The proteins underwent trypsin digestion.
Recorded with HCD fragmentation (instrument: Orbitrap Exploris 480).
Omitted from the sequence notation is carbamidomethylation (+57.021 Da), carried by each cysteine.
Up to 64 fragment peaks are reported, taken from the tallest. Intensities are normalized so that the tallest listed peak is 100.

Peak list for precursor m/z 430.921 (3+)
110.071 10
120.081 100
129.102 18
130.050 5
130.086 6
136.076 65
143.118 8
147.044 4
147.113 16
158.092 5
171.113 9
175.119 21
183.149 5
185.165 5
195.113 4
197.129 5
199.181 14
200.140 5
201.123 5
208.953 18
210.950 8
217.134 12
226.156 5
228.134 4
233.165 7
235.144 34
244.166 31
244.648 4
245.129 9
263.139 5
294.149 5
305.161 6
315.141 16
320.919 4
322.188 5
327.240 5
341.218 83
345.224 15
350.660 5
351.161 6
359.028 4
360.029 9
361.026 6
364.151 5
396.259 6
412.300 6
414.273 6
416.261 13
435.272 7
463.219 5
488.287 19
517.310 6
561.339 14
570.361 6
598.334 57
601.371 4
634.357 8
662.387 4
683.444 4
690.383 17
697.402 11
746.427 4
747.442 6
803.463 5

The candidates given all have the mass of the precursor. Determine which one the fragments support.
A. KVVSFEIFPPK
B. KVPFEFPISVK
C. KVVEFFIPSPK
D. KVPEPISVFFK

A, sequence KVVSFEIFPPK. Matched b and y fragment ions: 12 for A, 1 for B, 3 for C and 1 for D.

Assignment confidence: 99%
Explained peaks: 120.08 [imm. F]; 129.10 [y1-H2O]; 130.09 [y1-NH3]; 147.11 [y1]; 171.11 [y3 2+]; 226.16 [y2-H2O]; 244.17 [y2]; 244.65 [y4 2+]; 327.24 [b3]; 341.22 [y3]; 364.15 [SFE internal]; 396.26 [b4-H2O]; 414.27 [b4]; 463.22 [VSFE internal]; 488.29 [y4]; 561.34 [b5]; 601.37 [y5]; 662.39 [a6]; 690.38 [b6]; 803.46 [b7]